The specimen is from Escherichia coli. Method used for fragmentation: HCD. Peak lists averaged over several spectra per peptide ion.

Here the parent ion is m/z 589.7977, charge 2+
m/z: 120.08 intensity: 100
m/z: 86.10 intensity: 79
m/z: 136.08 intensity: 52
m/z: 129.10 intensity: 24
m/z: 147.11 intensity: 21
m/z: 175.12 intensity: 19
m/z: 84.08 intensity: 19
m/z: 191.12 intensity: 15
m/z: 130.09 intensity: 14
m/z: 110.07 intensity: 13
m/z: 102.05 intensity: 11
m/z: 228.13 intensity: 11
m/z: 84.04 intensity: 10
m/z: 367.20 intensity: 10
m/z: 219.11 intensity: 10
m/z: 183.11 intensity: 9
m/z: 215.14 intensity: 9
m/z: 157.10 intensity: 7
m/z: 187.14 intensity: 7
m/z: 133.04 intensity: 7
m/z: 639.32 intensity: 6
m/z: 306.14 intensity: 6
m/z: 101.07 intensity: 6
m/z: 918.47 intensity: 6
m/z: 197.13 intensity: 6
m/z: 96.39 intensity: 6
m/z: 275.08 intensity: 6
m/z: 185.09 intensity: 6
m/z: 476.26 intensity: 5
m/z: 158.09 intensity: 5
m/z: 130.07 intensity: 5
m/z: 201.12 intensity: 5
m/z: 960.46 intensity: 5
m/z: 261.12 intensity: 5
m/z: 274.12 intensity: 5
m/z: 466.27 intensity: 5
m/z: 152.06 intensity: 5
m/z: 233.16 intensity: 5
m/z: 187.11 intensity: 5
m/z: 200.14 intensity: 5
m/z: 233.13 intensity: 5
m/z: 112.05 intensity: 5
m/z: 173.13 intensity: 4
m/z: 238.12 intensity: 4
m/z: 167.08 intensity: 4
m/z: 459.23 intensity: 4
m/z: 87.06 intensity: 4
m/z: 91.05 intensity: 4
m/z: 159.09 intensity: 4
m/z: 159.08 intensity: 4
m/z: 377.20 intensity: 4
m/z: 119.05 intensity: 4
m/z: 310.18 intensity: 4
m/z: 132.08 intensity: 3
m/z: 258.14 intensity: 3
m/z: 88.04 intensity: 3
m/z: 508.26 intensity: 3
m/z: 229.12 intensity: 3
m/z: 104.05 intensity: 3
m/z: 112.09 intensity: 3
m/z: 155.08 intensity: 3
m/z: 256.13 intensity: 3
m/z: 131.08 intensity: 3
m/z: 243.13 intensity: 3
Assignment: YPSAFFVGYK
Assignment confidence: 0.99
Other candidates: none in contention
Formula: C60H79N11O14
Share of listed intensity explained: 44%
Residues whose order the peaks leave open: S3-F6
Annotated peaks: 84.08 imm(K-NH3), 120.08 imm(F), 129.10 y1-H2O, 130.09 y1-NH3, 136.08 imm(Y), 147.11 y1, 233.13 a2, 238.12 PSA-H2O internal, 256.13 PSA internal, 261.12 b2, 306.14 SAF internal, 310.18 y2, 367.20 y3, 466.27 y4, 508.26 y9^2, 918.47 y8